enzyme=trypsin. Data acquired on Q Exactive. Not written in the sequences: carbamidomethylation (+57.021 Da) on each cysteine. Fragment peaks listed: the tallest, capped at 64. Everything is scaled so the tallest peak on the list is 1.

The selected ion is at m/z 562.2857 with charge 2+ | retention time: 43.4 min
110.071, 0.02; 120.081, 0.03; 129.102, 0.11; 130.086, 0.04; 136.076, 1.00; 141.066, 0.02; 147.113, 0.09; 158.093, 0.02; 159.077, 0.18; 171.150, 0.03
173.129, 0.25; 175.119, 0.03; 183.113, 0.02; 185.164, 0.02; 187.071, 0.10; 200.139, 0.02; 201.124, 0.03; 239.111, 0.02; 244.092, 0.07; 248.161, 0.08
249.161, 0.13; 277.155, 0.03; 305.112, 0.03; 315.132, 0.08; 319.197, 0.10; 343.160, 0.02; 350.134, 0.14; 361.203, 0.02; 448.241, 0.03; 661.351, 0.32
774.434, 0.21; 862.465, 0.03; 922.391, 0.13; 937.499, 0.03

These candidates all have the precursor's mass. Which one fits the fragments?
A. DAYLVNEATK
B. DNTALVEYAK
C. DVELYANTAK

The answer is DAYLVNEATK, option A. Matched b and y ions stand at 9 for A, 1 for B and 2 for C.

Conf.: firm, 99%
Annotation: 147.11 (y1+ +K), 248.16 (y2+ +T), 319.20 (y3+ +A), 448.24 (y4+ +E), 661.35 (y6+ +VN), 774.43 (y7+ +L), 937.50 (y8+ +Y), 187.07 (b2+ +DA), 350.13 (b3+ +Y), 129.10 (y1-H2O+), 130.09 (y1-NH3+), 159.08 (a2+), 244.09 (int NE), 249.16 (int YL-CO), 277.16 (int YL), 315.13 (int NEA), 343.16 (int VNE), 136.08 (imm. Y)